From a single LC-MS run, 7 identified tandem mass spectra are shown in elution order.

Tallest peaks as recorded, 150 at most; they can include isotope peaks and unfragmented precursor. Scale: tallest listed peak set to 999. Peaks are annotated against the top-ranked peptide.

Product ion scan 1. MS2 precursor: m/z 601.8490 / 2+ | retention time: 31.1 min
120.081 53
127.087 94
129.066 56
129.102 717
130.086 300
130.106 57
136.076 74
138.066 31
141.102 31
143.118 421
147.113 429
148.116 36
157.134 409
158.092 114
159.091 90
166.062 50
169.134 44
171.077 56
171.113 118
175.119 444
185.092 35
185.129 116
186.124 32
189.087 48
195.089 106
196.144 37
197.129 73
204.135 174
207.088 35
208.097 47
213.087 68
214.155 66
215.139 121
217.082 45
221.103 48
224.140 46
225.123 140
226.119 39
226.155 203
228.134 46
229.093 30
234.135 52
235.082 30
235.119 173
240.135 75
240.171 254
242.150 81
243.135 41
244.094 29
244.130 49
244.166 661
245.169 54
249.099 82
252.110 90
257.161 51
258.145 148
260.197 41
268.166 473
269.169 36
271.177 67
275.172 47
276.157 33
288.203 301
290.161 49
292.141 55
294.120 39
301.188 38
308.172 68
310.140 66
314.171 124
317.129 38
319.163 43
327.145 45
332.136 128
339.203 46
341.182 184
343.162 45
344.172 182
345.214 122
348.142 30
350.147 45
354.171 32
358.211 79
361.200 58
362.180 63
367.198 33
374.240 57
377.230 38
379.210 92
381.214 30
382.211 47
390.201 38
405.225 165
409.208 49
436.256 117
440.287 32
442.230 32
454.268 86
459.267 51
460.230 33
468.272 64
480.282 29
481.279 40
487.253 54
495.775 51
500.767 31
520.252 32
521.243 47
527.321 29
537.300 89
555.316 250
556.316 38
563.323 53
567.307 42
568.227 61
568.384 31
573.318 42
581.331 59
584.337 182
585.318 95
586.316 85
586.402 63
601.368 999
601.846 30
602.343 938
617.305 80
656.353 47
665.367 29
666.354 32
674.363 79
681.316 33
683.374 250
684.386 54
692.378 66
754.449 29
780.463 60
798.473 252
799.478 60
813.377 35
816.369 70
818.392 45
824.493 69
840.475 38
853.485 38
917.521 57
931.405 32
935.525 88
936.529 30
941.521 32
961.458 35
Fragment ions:
y1-H2O	129.102
y2	244.166
b2	268.166
y1	147.113
y1-NH3	130.086
a2	240.171
y7	798.473
internal PDKLT	555.316
y2-H2O	226.155
internal PDK	341.182
b3	405.225
y3	345.214
y8	935.525
internal PDKL	454.268
b5	617.305
y8++	468.272
y7-H2O	780.463
y7 isotope	799.478
y8-H2O	917.521
y1-H2O isotope	130.106
y2 isotope	245.169
y8-H2O++	459.267
internal HPD	350.147
internal PDKLT isotope	556.316
a3	377.230
b7-H2O	840.475
b2 isotope	269.169
y1 isotope	148.116
b8-H2O	941.521
y4-H2O	440.287
y5-H2O	568.384
y8 isotope	936.529
precursor++	601.846
Candidate: [Delta:H(2)C(2)]-IQHPDKLTPK
P(correct): 90%

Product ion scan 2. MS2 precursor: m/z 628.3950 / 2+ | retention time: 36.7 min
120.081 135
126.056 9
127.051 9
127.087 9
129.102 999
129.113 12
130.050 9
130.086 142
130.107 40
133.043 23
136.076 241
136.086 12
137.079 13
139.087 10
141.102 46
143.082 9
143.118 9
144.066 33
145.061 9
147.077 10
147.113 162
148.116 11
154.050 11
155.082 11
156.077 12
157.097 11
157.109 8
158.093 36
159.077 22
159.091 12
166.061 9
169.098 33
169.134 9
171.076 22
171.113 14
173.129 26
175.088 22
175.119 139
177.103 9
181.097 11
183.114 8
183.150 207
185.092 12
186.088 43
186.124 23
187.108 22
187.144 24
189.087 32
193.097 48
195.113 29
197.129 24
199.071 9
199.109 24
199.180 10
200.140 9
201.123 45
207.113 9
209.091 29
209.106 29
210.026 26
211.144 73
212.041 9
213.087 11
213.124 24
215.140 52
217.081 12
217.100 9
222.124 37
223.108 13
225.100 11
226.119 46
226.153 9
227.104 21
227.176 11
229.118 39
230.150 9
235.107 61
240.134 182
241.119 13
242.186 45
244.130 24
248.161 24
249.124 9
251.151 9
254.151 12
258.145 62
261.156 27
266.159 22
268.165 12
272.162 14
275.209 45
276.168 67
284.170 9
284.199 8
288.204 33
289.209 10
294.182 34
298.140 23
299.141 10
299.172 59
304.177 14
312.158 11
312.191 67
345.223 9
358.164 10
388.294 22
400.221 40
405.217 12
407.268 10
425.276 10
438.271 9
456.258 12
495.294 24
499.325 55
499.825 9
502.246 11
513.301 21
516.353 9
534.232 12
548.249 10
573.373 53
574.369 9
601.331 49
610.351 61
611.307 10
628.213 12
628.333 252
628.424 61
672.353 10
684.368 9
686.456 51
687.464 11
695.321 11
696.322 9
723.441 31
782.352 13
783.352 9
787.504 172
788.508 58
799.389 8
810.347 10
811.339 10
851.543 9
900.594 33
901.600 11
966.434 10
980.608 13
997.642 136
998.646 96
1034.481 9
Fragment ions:
y1-H2O	129.102
b2-H2O	240.134
y7	787.504
y1	147.113
y1-NH3	130.086
y9	997.642
y9 isotope	998.646
internal PIT	312.191
b2	258.145
internal LGQ	299.172
y7 isotope	788.508
y9++	499.325
y5	573.373
y6	686.456
y2	275.209
internal TLGQ	400.221
internal PIT-H2O	294.182
y8	900.594
y3	388.294
internal TLG	272.162
b2-NH3	241.119
y9-NH3	980.608
internal TLG-H2O	254.151
y1 isotope	148.116
y8 isotope	901.600
y6 isotope	687.464
internal PITL	425.276
a2	230.150
y4	516.353
y9++ isotope	499.825
Candidate: KEPITLGQLKK picked at isotope +1
P(correct): 99%

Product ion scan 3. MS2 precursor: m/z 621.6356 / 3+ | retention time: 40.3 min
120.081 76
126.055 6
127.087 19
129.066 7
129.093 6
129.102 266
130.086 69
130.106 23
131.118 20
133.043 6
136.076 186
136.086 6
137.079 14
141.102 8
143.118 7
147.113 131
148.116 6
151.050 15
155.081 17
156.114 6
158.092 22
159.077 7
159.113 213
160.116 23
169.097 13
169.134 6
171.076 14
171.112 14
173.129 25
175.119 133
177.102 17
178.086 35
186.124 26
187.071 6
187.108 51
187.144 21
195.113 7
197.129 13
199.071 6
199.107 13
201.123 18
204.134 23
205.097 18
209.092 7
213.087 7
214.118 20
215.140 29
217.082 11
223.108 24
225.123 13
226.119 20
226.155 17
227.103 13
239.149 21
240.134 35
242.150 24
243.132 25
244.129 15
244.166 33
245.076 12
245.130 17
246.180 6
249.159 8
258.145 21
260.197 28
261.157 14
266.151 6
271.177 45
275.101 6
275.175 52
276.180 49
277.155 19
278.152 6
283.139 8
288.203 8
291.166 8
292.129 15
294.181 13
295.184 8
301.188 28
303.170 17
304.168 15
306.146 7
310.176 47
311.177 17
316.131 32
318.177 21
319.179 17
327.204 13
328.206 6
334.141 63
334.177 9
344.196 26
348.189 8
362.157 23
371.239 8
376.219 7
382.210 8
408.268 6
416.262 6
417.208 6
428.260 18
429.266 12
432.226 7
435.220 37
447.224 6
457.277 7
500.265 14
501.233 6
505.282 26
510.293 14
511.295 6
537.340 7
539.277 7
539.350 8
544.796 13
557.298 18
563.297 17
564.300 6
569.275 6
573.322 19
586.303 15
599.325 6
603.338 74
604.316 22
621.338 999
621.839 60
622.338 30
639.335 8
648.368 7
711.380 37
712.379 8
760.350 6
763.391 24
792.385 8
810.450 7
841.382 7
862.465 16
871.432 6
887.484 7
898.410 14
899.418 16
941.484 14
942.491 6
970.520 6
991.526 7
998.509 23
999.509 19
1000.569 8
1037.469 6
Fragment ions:
y1-H2O	129.102
a2	159.113
imm. Y	136.076
y1	147.113
y1-NH3	130.086
b2	187.108
y2	310.176
y1-H2O isotope	130.106
a2 isotope	160.116
y2 isotope	311.177
y8 isotope	899.418
imm. Y isotope	137.079
y8	898.410
y4	510.293
b2-H2O	169.097
y5	639.335
y4 isotope	511.295
internal QKDE	501.233
y1 isotope	148.116
Candidate: SVIQKDEYGSDETVYK picked at isotope +2
P(correct): 85%

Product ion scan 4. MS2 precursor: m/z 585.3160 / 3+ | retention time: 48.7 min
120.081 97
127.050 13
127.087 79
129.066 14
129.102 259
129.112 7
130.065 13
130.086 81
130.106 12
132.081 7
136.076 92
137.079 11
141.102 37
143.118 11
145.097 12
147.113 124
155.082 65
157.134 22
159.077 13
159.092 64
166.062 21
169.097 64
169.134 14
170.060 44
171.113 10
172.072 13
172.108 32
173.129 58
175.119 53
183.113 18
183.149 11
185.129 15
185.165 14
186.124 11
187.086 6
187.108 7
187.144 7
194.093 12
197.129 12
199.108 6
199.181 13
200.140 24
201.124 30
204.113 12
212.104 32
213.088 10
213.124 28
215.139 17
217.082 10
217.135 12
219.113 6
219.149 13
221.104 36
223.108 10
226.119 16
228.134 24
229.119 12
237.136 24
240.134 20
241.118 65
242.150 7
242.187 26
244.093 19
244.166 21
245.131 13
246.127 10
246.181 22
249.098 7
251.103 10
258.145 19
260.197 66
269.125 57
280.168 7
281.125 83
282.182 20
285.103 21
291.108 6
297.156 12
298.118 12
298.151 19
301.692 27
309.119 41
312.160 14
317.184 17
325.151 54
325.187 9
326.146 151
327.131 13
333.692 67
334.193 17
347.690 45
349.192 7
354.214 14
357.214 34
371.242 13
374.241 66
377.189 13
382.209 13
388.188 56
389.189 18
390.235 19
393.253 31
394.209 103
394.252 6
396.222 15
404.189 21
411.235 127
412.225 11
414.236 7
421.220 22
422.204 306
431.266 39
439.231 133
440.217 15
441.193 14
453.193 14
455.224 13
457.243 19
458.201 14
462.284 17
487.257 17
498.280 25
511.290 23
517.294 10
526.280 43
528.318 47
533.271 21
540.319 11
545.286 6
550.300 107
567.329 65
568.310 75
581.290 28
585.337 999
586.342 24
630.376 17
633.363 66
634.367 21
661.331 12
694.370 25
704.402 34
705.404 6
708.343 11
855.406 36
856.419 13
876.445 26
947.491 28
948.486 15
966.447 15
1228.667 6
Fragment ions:
y1-H2O	129.102
y1	147.113
imm. F	120.081
y1-NH3	130.086
y5	633.363
b6++	347.690
b4	526.280
y6	704.402
y3	393.253
y9	947.491
y8	876.445
b2	242.187
b6	694.370
y2	246.181
y5 isotope	634.367
y5++	317.184
b4-CH4SO	462.284
b6-CH4SO	630.376
y9 isotope	948.486
y3++	197.129
y12	1228.667
y6 isotope	705.404
Candidate: LKM[Oxidation]HPAIAGDAPE[Methyl]FVK
P(correct): 85%

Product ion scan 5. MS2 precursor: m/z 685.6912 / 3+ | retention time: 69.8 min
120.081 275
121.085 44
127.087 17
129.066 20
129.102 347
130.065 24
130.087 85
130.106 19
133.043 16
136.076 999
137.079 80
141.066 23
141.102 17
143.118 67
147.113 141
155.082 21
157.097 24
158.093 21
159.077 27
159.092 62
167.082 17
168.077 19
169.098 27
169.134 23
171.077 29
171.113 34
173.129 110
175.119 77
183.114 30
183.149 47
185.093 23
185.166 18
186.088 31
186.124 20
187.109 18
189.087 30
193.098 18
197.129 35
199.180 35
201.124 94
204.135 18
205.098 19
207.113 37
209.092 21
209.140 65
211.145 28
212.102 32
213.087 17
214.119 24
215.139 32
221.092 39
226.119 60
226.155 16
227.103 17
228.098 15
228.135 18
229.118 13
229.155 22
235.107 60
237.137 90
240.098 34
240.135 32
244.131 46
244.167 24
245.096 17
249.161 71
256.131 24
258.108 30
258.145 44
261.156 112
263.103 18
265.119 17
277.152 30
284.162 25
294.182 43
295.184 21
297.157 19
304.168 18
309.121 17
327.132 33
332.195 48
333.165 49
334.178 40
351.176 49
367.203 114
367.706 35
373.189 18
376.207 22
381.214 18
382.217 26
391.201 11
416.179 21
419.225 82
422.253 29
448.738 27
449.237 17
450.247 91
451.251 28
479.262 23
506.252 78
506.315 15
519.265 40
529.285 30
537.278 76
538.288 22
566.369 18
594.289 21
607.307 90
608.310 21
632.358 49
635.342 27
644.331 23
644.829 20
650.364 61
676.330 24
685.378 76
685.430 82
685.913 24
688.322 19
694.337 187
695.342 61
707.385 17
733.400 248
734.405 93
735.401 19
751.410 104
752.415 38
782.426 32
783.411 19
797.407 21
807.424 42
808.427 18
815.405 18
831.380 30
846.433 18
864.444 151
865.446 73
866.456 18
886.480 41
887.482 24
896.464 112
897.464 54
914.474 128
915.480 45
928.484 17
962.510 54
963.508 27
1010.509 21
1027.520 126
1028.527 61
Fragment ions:
imm. Y	136.076
y1-H2O	129.102
b7-H2O	733.400
y7	694.337
y9	864.444
y1	147.113
b8	914.474
b7-H2O++	367.203
b8-H2O	896.464
y2	261.156
internal SL-CO	173.129
b7	751.410
internal SL	201.124
b7-H2O isotope	734.405
b4	450.247
b2	237.137
y6	607.307
y1-NH3	130.087
y4	419.225
imm. Y isotope	137.079
y5	506.252
b5	537.278
y9 isotope	865.446
internal YI-CO	249.161
internal GI-CO	143.118
a2	209.140
b6	650.364
y7 isotope	695.342
b8-H2O isotope	897.464
b3	351.176
b3-H2O	333.165
b6-H2O	632.358
y3	332.195
y2-NH3	244.131
b8 isotope	915.480
internal GIS	258.145
y8	807.424
a8	886.480
internal IYG	334.178
b5-H2O	519.265
internal YG	221.092
b7 isotope	752.415
internal LT-H2O	197.129
b7-H2O++ isotope	367.706
internal GI	171.113
internal GIS-H2O	240.135
internal LT	215.139
internal AN	186.088
internal SL-H2O	183.114
internal YI	277.152
internal ST	189.087
a4	422.253
internal ST-H2O	171.077
b4 isotope	451.251
internal SA	159.077
b8-H2O++	448.738
internal VS-H2O	169.098
a8 isotope	887.482
y7-H2O	676.330
internal VN	214.119
internal SA-H2O	141.066
b7++	376.207
internal AN-CO	158.093
y6 isotope	608.310
internal VN-CO	186.124
y1-H2O isotope	130.106
internal YG-CO	193.098
internal VS	187.109
y9 2nd isotope	866.456
y9-H2O	846.433
y8 isotope	808.427
b8-H2O++ isotope	449.237
internal TY	265.119
Candidate: HVNVSLTYIYGISTSSANK picked at isotope +1
P(correct): 99%

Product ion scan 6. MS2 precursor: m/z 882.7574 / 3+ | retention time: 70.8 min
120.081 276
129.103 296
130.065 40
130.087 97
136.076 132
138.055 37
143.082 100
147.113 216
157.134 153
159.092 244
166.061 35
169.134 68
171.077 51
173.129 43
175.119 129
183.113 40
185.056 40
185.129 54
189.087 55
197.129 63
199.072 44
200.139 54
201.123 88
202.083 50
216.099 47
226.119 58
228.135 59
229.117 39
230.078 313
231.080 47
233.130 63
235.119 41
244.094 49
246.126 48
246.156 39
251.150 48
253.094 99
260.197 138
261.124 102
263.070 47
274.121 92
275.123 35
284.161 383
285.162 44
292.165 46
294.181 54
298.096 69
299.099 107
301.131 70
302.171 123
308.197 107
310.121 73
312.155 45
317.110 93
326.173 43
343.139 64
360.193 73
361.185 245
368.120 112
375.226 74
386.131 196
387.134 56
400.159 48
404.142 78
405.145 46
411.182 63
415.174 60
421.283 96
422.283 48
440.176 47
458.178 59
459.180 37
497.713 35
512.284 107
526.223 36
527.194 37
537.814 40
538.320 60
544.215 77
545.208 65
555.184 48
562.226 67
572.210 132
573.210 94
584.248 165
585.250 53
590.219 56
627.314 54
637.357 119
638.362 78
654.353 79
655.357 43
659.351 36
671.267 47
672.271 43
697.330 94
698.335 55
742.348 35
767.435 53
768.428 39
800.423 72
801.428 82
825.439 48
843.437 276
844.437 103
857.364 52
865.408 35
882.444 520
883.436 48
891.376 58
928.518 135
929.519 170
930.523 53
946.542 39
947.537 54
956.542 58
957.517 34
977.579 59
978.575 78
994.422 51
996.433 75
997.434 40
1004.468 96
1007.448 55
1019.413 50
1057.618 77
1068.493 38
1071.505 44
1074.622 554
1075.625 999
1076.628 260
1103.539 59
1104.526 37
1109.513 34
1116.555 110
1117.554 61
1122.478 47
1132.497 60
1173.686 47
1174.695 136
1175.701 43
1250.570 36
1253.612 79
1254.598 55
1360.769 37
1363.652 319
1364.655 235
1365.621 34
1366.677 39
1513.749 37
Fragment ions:
y1-H2O	129.103
imm. F	120.081
y7	843.437
y1	147.113
y2	260.197
b6-H2O	572.210
y9	1116.555
y4	512.284
y7 isotope	844.437
b2	143.082
y1-NH3	130.087
b6-H2O isotope	573.210
y10	1253.612
y3	375.226
y9 isotope	1117.554
b11	1132.497
b3-CH4SO	226.119
y10++	627.314
b10	1019.413
b11-CH4SO	1068.493
y5	659.351
b6-CH4SO	526.223
Candidate: AAM[Oxidation]DNADKDAIFLHC[Carbamidomethyl]LPSFHDLK picked at isotope +1
P(correct): 99%

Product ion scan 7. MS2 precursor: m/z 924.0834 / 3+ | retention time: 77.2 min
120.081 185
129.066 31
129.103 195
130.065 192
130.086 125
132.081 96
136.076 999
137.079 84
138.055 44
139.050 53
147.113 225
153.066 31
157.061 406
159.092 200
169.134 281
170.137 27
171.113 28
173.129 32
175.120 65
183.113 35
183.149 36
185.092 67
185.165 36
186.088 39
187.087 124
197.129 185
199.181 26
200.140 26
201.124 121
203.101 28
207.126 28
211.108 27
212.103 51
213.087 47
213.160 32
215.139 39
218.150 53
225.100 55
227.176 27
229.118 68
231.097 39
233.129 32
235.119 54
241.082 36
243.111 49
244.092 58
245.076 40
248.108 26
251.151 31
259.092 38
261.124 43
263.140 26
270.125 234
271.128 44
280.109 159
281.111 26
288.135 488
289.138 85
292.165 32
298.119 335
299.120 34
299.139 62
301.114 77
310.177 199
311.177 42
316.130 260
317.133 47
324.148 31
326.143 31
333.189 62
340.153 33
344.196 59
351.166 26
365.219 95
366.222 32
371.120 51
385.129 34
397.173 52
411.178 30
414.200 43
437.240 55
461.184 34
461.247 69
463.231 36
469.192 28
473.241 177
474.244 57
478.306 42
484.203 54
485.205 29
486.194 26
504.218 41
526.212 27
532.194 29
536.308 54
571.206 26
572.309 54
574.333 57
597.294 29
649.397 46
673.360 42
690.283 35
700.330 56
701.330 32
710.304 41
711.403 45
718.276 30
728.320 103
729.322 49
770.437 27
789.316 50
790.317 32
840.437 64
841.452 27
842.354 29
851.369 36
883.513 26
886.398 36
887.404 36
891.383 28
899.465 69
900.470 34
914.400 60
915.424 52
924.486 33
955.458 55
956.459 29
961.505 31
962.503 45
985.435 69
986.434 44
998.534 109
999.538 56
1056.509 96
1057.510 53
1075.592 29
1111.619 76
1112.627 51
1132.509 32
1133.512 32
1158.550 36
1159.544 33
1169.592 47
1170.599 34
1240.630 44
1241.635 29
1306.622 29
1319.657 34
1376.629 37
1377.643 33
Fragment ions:
imm. Y	136.076
a2	288.135
b2-H2O	298.119
b2	316.130
y1	147.113
imm. W	159.092
y2	310.177
y1-H2O	129.103
imm. F	120.081
y3	473.241
y1-NH3	130.086
internal PVFC[Carbamidomethyl]SH	728.320
a2 isotope	289.138
imm. Y isotope	137.079
internal ADN	301.114
internal PVF	344.196
internal GAD	244.092
y3 isotope	474.244
y4	572.309
internal PVFC[Carbamidomethyl]SH isotope	729.322
b2 isotope	317.133
y5	673.360
y2 isotope	311.177
y10	1158.550
internal C[Carbamidomethyl]SH	385.129
b3-H2O	461.184
b2-H2O isotope	299.120
y10 isotope	1159.544
y2-H2O	292.165
internal SHW	411.178
internal FC[Carbamidomethyl]SH	532.194
internal C[Carbamidomethyl]SHW	571.206
Candidate: EWYPVFC[Carbamidomethyl]SHWAFGADNQTVYYK picked at isotope +2
P(correct): 90%

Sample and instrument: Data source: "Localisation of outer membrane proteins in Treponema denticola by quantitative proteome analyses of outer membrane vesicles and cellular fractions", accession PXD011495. The specimen is from Treponema denticola ATCC 35405. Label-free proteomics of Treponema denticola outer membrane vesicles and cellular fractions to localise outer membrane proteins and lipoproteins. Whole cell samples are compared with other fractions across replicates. Protease used: trypsin. Acquired on Q Exactive with HCD.